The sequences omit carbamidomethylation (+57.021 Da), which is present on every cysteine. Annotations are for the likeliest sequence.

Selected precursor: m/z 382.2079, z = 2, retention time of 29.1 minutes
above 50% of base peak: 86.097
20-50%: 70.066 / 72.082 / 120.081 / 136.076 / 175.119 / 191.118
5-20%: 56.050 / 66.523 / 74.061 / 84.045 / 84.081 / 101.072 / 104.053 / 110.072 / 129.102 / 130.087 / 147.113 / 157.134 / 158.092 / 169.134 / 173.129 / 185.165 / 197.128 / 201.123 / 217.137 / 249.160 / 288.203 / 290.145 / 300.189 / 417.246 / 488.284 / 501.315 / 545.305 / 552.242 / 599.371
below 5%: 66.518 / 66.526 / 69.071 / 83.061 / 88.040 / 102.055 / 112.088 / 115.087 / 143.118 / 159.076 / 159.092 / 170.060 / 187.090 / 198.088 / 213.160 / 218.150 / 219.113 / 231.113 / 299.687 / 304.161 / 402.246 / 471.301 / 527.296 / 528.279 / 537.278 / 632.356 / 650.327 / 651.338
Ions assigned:
175.119 → y1
488.284 → y4
545.305 → y5
219.113 → b2
158.092 → y1-17
527.296 → y5-18
528.279 → y5-17
191.118 → a2
84.045 → immonium E-18
86.097 → immonium L/I
102.055 → immonium E
112.088 → immonium R-17
120.081 → immonium F
Rank 1: AFGELAR - uncertain
Neutral mass: 762.401 Da

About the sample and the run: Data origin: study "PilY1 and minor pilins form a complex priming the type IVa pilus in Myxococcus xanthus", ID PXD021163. Taxonomy: Myxococcus xanthus DK 1622. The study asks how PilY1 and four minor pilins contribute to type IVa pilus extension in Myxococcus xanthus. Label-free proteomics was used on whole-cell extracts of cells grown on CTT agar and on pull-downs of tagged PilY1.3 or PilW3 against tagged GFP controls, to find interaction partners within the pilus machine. Conditions of this sample: strain: DK1622 derivative. Digestion of the proteins employed trypsin. Instrument for these spectra: Q Exactive.